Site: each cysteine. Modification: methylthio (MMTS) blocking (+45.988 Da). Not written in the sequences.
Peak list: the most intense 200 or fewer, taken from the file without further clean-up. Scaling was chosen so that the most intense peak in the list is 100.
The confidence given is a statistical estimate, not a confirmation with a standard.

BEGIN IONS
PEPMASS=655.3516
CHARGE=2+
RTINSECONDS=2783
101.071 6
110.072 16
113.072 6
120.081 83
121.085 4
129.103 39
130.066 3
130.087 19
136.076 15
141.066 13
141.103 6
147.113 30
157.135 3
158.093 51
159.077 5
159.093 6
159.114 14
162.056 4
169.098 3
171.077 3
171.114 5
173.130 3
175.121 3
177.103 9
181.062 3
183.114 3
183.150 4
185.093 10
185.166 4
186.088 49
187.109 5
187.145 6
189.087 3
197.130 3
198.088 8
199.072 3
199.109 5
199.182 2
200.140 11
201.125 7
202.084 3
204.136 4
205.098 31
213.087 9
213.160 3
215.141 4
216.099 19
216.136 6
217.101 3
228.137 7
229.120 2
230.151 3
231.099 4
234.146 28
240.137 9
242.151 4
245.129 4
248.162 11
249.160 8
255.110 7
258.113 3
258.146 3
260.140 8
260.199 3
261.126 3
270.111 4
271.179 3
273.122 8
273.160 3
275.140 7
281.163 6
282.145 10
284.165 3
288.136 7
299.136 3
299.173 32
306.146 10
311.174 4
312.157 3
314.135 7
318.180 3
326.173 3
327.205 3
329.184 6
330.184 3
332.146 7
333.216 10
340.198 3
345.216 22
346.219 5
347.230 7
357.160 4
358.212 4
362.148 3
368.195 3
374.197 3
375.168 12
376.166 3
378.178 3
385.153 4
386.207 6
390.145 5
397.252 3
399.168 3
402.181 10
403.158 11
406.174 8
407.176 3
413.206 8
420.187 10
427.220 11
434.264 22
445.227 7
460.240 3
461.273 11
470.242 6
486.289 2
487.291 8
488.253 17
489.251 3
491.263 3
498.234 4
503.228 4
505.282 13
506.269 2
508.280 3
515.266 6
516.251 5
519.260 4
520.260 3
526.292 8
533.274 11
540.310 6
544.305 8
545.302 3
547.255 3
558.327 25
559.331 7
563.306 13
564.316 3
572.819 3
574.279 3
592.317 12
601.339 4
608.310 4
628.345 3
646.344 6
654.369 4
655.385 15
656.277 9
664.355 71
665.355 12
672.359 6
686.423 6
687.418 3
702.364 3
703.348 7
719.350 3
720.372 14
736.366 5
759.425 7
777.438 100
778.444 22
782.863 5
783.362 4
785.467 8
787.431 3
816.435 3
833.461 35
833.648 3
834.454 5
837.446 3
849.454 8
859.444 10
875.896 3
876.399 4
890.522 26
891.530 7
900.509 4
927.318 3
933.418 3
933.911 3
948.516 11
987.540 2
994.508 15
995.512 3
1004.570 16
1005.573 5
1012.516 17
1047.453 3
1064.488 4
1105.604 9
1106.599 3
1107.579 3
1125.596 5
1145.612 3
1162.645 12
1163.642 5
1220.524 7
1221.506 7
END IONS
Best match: FGTNIITETVSK
How sure: 99%
Bonds covered: 11 of 11
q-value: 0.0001
Protein's organism: Saccharomyces cerevisiae
Precursor neutral mass: 1308.689 Da
Identified fragments:
147.113	y1
234.146	y2
333.216	y3
434.264	y4
563.306	y5
664.355	y6
777.438	y7
890.522	y8
1004.570	y9
1105.604	y10
1162.645	y11
205.098	b2
306.146	b3
420.187	b4
533.274	b5
129.103	y1-H2O
130.087	y1-NH3
216.136	y2-H2O
545.302	y5-H2O
759.425	y7-H2O
987.540	y9-NH3
544.305	y10-H2O²⁺
1145.612	y11-NH3
572.819	y11-H2O²⁺
288.136	b3-H2O
402.181	b4-H2O
403.158	b4-NH3
515.266	b5-H2O
516.251	b5-NH3
628.345	b6-H2O
177.103	a2
505.282	a5
646.344	precursor-H2O²⁺
141.066	internal GT-H2O
159.077	internal GT
159.114	internal VS-CO
169.098	internal VS-H2O
173.130	internal TV-CO
183.114	internal TV-H2O
187.109	internal VS
187.145	internal IT-CO
197.130	internal IT-H2O
198.088	internal TN-H2O
200.140	internal NI-CO
201.125	internal TV
213.087	internal TE-H2O
215.141	internal IT
216.099	internal TN
228.137	internal NI
231.099	internal TE
255.110	internal GTN-H2O
273.122	internal GTN
311.174	internal TNI-H2O
314.135	internal TET-H2O
329.184	internal TNI
332.146	internal TET
386.207	internal GTNI
120.081	imm. F
121.085	imm. F iso1
217.101	internal TN iso1
330.184	internal TNI iso1
665.355	y6 iso1
778.444	y7 iso1
891.530	y8 iso1
1005.573	y9 iso1
1106.599	y10 iso1
1163.642	y11 iso1

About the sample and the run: The sample analysed here came from Saccharomyces cerevisiae. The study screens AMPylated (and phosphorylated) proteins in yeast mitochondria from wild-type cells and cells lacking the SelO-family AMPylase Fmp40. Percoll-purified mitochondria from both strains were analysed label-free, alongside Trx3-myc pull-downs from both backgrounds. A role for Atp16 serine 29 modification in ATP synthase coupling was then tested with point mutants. Experimental condition: material: mitochondria; method: Orbitrap Exploris 480, DDA positive mode. Protease used: trypsin.